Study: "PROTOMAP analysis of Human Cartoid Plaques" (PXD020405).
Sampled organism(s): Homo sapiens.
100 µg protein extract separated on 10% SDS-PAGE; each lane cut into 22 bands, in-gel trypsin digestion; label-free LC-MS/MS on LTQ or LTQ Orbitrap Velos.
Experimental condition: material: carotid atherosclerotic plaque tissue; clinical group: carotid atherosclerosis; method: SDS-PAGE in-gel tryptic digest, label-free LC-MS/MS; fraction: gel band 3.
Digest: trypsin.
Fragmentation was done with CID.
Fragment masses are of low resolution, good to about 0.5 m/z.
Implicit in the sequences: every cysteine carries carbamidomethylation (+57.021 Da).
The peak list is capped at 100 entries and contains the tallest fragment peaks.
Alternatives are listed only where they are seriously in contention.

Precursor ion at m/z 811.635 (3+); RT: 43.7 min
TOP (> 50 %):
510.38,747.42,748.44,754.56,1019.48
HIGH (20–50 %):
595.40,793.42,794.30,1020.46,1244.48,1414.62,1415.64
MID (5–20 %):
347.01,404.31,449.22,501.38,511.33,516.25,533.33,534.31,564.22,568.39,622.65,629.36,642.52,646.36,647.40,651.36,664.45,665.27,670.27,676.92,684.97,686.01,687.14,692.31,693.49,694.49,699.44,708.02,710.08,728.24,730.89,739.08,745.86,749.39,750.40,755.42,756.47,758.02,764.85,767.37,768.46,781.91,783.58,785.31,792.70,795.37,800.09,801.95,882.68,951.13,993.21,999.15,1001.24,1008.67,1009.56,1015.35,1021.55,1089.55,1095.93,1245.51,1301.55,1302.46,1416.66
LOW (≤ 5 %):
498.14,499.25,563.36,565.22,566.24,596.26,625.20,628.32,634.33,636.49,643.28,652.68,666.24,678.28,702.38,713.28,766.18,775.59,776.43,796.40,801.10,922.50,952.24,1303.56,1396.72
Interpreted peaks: nothing assigned
Peptide candidates: unassigned